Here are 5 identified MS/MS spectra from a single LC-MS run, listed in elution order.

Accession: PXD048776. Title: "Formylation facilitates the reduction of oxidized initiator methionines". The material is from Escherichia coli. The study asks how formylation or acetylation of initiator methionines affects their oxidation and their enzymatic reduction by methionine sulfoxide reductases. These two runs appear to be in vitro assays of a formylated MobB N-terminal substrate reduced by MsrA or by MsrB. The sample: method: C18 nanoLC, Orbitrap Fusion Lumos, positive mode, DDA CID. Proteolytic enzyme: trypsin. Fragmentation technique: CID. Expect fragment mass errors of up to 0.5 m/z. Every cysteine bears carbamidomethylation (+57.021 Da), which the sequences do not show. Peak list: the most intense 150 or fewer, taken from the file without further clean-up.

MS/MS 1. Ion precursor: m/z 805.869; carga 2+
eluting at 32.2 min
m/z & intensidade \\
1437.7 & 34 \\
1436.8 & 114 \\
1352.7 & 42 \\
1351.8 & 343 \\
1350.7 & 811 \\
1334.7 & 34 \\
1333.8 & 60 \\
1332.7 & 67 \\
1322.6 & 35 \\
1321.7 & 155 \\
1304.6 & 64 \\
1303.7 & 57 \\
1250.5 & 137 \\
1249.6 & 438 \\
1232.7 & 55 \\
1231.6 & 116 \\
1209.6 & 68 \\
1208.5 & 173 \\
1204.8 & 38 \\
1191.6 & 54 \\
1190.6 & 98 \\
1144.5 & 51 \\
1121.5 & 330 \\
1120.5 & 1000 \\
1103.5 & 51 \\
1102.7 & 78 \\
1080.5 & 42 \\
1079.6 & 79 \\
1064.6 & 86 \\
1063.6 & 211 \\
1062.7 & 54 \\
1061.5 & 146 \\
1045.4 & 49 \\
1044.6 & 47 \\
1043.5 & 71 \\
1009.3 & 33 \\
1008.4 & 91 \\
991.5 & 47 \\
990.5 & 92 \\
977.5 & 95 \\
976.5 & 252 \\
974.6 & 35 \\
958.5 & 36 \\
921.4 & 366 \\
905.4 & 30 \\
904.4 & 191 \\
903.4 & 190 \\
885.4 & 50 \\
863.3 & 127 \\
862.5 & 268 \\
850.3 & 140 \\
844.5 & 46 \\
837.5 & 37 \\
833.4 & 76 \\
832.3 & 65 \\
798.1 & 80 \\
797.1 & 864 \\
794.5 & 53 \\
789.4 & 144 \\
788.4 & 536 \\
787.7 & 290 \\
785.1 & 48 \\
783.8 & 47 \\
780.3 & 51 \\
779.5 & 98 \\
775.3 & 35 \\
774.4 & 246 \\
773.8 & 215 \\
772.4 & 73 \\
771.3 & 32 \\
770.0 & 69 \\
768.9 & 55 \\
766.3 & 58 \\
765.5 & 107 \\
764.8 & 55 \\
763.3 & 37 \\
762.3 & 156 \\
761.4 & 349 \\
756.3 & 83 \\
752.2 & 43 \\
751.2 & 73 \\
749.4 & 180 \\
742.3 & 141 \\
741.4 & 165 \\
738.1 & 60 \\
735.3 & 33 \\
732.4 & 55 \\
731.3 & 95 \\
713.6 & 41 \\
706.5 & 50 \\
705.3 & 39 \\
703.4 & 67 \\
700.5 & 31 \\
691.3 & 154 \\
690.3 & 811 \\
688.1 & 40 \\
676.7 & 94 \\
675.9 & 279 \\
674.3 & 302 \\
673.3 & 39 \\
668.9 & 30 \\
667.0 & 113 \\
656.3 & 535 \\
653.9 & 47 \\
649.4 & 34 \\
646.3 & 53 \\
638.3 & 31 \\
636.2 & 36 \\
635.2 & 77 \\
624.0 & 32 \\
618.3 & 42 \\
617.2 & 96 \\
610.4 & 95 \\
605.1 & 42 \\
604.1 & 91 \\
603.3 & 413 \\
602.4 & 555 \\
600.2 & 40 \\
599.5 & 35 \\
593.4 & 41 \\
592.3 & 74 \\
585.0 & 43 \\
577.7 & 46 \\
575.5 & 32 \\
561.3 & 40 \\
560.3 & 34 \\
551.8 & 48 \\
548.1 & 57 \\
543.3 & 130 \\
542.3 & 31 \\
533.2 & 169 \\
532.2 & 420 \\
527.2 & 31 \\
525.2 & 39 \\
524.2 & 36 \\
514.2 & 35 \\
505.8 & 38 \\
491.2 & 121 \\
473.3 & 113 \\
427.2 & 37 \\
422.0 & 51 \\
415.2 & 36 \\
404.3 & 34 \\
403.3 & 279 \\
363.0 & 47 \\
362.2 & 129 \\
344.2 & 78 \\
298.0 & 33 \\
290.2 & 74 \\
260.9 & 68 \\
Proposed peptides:
* M[Oxidation]ITEGSNTASAEIDR (99%)
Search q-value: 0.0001
Fragment matches: y11 at 1120.5 | p-18^2 at 797.1 | y6 at 690.3 | y13 at 1350.7 | y12 at 1249.6 | y4 at 532.2 | b9 at 921.4 | y7 at 761.4 | y13+i at 1351.8 | y11+i at 1121.5 | y3 at 403.3 | y13^2 at 675.9 | y8 at 862.5 | y9 at 976.5 | y10 at 1063.6 | b9-17 at 904.4 | b9-18 at 903.4 | b7 at 749.4 | b12 at 1208.5 | y4+i at 533.2 | y7+i at 762.3 | b13 at 1321.7 | y6+i at 691.3 | b11-18 at 1061.5 | b8 at 850.3 | y12+i at 1250.5 | b3 at 362.2 | y8+i at 863.3 | b4 at 491.2 | b14 at 1436.8 | b4-18 at 473.3 | y13-18^2 at 667.0 | b12-18 at 1190.6 | b6-18 at 617.2 | y9+i at 977.5 | b7-18 at 731.3 | b10-18 at 990.5 | b10 at 1008.4 | y10+i at 1064.6 | b11 at 1079.6 | b3-18 at 344.2 | b8-17 at 833.4 | y2 at 290.2 | b12+i at 1209.6 | y13-18 at 1332.7 | b8-18 at 832.3 | b13-17 at 1304.6 | y13-18+i at 1333.8 | b13-18 at 1303.7 | y8-18 at 844.5 | b11+i at 1080.5 | b6-18+i at 618.3 | y9-18 at 958.5 | b13+i at 1322.6 | y3+i at 404.3 | b14+i at 1437.7 | b10+i at 1009.3 | b9-17+i at 905.4

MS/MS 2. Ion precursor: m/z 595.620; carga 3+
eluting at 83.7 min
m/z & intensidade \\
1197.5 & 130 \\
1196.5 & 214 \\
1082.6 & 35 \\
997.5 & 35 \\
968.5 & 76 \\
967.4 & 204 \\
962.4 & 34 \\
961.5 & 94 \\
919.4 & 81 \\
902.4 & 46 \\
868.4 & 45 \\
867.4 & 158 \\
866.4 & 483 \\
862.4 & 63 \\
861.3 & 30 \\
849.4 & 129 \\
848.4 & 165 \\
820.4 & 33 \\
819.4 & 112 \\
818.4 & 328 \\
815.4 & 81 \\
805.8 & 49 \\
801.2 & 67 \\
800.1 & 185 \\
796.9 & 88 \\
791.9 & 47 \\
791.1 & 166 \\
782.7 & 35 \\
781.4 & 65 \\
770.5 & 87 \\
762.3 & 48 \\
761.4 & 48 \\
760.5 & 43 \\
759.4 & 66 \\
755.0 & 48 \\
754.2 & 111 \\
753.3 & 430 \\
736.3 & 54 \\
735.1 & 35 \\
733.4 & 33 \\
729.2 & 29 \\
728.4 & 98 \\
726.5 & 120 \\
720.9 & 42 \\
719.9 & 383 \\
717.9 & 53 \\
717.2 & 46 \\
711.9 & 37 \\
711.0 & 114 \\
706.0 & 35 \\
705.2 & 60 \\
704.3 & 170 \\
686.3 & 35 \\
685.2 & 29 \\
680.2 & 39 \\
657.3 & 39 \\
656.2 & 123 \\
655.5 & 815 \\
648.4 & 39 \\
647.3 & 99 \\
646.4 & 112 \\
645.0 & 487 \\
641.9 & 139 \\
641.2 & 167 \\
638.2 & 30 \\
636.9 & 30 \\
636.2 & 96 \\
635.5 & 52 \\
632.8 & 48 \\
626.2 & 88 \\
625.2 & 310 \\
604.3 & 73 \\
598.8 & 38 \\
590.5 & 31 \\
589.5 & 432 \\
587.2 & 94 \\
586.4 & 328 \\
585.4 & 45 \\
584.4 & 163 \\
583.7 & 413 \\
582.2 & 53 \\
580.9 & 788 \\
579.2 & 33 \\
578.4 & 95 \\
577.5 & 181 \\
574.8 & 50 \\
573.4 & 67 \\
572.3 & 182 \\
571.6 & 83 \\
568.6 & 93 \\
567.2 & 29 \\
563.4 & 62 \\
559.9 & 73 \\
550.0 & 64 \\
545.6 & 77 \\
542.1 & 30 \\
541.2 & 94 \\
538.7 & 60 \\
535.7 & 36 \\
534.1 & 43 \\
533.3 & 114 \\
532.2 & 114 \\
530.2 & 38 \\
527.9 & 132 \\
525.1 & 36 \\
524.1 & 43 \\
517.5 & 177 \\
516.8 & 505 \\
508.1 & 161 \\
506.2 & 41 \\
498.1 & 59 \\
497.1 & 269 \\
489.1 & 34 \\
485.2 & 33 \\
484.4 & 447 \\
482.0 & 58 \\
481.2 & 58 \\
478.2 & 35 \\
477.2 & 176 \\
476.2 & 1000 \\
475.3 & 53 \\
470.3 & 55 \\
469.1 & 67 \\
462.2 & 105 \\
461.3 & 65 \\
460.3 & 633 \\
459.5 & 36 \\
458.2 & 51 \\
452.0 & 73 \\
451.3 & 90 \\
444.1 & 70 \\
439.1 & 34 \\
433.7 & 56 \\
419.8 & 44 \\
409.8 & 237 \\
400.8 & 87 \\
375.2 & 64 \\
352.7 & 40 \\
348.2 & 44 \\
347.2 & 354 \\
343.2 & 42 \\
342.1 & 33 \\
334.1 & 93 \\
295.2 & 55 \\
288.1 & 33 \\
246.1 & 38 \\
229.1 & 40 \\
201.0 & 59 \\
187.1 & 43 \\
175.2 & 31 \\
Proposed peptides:
* GEFYQQLTNDLETAR (99%)
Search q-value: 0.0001
Fragment matches: y4 at 476.2 | b11^2 at 655.5 | y10^2 at 580.9 | y8^2 at 460.3 | y9^2 at 516.8 | y11^2 at 645.0 | b7 at 866.4 | b8^2 at 484.4 | b6 at 753.3 | b12^2 at 719.9 | y3 at 347.2 | y7 at 818.4 | b5 at 625.2 | b4 at 497.1 | y7^2 at 409.8 | b10 at 1196.5 | b8 at 967.4 | y13^2 at 800.1 | y4+i at 477.2 | y6 at 704.3 | b7-18 at 848.4 | b7+i at 867.4 | b10+i at 1197.5 | y12^2 at 726.5 | b9-18^2 at 532.2 | b12-18^2 at 711.0 | y7+i at 819.4 | b11-18^2 at 646.4 | b6+i at 754.2 | b9^2 at 541.2 | b3 at 334.1 | b5+i at 626.2 | b14-18^2 at 796.9 | b13^2 at 770.5 | y7-18^2 at 400.8 | y8 at 919.4 | b8+i at 968.5 | y6+i at 705.2 | b4+i at 498.1 | b6-17 at 736.3 | y4-18 at 458.2 | b2 at 187.1 | y2 at 246.1 | y6-18 at 686.3 | y1 at 175.2

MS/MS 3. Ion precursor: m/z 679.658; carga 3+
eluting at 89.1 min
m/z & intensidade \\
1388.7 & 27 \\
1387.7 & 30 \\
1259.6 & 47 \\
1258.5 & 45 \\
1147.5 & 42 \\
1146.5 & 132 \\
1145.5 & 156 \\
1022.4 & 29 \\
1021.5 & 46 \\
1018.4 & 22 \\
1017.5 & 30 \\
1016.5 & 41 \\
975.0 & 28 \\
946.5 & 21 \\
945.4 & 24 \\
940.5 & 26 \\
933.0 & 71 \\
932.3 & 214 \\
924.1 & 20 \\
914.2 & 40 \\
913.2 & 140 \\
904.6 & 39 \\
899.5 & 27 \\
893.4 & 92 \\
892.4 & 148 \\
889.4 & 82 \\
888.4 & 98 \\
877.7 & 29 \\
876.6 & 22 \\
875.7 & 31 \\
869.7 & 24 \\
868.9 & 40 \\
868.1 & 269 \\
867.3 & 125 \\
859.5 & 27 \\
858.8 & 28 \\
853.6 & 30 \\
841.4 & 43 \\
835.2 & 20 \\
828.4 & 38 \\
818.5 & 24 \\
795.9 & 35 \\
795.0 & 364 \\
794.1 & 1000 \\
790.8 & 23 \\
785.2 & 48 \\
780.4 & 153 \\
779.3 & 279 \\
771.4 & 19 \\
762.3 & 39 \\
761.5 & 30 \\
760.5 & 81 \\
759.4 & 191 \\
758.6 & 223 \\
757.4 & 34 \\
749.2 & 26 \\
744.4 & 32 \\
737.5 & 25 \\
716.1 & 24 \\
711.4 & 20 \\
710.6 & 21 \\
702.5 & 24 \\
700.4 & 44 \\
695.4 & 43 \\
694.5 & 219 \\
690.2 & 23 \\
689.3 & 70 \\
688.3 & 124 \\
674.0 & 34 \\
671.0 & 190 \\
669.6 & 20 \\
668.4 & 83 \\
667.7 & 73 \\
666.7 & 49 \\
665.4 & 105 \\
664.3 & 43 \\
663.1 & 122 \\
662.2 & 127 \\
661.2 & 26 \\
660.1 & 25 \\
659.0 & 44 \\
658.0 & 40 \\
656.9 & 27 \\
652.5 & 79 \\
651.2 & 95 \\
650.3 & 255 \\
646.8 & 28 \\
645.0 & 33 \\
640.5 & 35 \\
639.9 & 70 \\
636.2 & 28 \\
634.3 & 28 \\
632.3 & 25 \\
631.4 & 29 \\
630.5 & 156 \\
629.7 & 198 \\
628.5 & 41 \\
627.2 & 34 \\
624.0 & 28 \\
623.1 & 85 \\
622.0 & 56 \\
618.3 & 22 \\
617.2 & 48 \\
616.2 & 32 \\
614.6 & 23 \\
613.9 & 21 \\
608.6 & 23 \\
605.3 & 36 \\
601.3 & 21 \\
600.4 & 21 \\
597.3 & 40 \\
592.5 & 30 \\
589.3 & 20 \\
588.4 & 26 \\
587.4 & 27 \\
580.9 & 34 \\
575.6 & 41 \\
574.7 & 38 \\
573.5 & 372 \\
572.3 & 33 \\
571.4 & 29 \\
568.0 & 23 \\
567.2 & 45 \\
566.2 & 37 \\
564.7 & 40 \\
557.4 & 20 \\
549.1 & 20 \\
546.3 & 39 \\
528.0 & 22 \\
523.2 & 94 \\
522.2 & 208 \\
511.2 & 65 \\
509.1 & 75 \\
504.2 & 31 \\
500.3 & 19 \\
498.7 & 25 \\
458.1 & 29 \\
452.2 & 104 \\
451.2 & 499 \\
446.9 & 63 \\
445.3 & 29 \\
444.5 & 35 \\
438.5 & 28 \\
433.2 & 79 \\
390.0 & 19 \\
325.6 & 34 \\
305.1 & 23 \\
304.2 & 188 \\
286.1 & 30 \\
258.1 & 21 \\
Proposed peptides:
* VLADM[Oxidation]AAAEQELEQAFER (99%)
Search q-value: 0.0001
Fragment matches: b15^2 at 794.1 | y3 at 451.2 | b11^2 at 573.5 | y6 at 779.3 | y5 at 650.3 | b14^2 at 758.6 | b13^2 at 694.5 | b17^2 at 932.3 | y4 at 522.2 | b12^2 at 629.7 | y2 at 304.2 | b11 at 1145.5 | y6+i at 780.4 | y7 at 892.4 | y16^2 at 913.2 | b11+i at 1146.5 | b16^2 at 867.3 | b7 at 688.3 | y3+i at 452.2 | b9 at 888.4 | y5+i at 651.2 | y4+i at 523.2 | y7+i at 893.4 | y3-18 at 433.2 | b7+i at 689.3 | y8 at 1021.5 | b12 at 1258.5 | b10 at 1016.5 | b5 at 546.3 | y4-18 at 504.2 | b10+i at 1017.5 | y2-18 at 286.1 | y8+i at 1022.4

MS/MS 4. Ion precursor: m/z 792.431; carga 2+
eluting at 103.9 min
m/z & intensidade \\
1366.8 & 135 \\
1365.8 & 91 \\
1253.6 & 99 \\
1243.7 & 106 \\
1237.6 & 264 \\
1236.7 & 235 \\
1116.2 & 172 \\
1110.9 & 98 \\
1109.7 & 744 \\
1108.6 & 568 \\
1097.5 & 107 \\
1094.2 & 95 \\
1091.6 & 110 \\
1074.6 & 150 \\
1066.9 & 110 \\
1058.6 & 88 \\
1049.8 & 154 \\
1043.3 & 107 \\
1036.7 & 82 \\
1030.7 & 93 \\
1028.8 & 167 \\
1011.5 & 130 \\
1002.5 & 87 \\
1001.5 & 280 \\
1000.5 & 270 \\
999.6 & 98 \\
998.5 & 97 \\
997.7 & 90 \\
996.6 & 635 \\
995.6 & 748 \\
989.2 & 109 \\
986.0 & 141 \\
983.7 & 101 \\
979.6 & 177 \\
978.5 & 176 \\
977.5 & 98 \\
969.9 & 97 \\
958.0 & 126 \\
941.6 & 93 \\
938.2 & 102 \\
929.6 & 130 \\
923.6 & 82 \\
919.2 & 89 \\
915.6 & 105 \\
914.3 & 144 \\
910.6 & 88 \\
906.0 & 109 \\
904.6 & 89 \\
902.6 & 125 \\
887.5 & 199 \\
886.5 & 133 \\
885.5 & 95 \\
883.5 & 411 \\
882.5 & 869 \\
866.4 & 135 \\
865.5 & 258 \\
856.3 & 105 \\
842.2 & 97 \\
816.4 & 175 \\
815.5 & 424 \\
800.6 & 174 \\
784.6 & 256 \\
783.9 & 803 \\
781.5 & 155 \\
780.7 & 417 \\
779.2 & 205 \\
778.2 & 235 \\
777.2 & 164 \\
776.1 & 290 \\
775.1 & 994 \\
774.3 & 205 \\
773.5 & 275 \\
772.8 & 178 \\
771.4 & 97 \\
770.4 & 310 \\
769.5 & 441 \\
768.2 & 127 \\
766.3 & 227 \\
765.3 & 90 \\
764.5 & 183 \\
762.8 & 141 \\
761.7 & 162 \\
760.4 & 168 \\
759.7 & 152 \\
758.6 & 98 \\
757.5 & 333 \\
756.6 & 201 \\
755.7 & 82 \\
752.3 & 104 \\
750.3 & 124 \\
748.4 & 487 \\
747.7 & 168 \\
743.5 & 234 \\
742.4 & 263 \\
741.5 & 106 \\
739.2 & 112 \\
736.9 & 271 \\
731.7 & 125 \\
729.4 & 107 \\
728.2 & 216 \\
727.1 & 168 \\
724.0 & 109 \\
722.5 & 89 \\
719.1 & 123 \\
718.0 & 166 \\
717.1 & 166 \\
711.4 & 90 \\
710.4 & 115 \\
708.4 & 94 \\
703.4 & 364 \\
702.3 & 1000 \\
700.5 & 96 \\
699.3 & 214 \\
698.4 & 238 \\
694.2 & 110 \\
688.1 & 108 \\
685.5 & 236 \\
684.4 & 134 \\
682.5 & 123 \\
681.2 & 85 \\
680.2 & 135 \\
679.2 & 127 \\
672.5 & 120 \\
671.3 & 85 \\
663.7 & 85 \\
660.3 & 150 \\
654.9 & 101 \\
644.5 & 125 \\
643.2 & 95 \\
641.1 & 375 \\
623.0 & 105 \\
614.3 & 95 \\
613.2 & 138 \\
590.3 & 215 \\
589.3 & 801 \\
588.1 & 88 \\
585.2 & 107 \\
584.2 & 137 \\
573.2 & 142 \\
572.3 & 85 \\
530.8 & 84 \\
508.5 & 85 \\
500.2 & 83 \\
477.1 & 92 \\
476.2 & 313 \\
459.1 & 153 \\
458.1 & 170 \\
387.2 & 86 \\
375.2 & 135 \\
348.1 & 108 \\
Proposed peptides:
* VLEELNALLLQEEA (99%)
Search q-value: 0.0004
Fragment matches: y6 at 702.3 | b8 at 882.5 | p-18^2 at 783.9 | y5 at 589.3 | b9 at 995.6 | b10 at 1108.6 | b7 at 769.5 | y7 at 815.5 | b8+i at 883.5 | y6+i at 703.4 | y4 at 476.2 | y9 at 1000.5 | b8-17 at 865.5 | b6 at 698.4 | b11 at 1236.7 | y5+i at 590.3 | b9-17 at 978.5 | y7+i at 816.4 | y4-18 at 458.1 | b8-17+i at 866.4 | y6-18 at 684.4 | y8 at 886.5 | b10-17 at 1091.6 | y3 at 348.1 | y4+i at 477.1 | b12 at 1365.8 | y5-17 at 572.3

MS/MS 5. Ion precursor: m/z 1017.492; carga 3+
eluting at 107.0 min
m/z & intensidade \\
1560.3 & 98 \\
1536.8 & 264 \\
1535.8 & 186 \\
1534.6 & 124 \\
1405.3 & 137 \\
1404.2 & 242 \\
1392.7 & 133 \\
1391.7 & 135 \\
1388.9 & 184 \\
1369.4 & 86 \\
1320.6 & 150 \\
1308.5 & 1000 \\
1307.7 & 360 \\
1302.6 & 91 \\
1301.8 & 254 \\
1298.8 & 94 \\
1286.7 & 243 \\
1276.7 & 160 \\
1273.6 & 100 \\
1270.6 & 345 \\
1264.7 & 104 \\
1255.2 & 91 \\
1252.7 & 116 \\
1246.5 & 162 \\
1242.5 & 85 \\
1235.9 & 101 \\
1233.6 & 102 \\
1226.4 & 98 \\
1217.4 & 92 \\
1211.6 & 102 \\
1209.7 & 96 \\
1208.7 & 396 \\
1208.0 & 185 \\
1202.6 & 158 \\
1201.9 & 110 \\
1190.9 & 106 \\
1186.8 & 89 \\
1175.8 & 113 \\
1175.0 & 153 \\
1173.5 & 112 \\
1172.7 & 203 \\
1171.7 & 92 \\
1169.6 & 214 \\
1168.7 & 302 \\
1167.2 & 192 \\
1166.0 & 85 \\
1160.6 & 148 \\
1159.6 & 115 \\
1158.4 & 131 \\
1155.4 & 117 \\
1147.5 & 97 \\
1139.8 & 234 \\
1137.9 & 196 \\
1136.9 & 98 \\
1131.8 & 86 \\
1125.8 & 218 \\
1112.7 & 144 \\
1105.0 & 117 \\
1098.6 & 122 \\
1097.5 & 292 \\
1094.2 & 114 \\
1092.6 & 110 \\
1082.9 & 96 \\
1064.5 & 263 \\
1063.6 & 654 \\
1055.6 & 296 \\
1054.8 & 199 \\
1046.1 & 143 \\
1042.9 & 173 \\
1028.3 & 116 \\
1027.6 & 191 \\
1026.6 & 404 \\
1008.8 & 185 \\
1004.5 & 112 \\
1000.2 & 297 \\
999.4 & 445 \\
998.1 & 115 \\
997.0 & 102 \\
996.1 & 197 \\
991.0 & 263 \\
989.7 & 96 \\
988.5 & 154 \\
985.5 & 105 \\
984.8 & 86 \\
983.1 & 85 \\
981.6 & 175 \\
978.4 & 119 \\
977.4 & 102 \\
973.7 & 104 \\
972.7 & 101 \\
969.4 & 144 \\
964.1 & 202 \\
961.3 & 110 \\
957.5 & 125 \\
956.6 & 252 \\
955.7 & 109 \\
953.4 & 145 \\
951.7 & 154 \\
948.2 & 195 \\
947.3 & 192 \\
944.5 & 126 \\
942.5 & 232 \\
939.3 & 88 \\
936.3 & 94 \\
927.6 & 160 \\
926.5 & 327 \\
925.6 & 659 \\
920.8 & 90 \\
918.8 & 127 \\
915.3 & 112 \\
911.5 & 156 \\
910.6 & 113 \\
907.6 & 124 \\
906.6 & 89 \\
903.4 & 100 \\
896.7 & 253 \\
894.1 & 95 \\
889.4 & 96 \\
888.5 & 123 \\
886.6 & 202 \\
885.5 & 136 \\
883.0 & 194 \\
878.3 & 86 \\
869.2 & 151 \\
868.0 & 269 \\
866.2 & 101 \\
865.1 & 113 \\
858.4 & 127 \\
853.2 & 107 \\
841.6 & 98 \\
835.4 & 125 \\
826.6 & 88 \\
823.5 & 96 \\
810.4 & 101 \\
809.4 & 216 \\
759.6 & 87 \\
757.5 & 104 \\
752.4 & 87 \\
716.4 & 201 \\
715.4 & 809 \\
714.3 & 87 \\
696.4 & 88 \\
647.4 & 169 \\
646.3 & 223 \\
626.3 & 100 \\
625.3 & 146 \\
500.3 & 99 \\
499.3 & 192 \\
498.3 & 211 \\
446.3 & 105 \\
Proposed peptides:
* CPVVDTWWQTETGGFM[Oxidation]ITPLPGATELK (90%)
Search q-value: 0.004
Fragment matches: y7 at 715.4 | y9 at 925.6 | b18^2 at 1063.6 | y10 at 1026.6 | y9+i at 926.5 | b20^2 at 1168.7 | b16^2 at 956.6 | y12 at 1286.7 | b14^2 at 809.4 | y7+i at 716.4 | b15^2 at 883.0 | y10+i at 1027.6 | b7 at 858.4 | y9-18 at 907.6 | b10 at 1273.6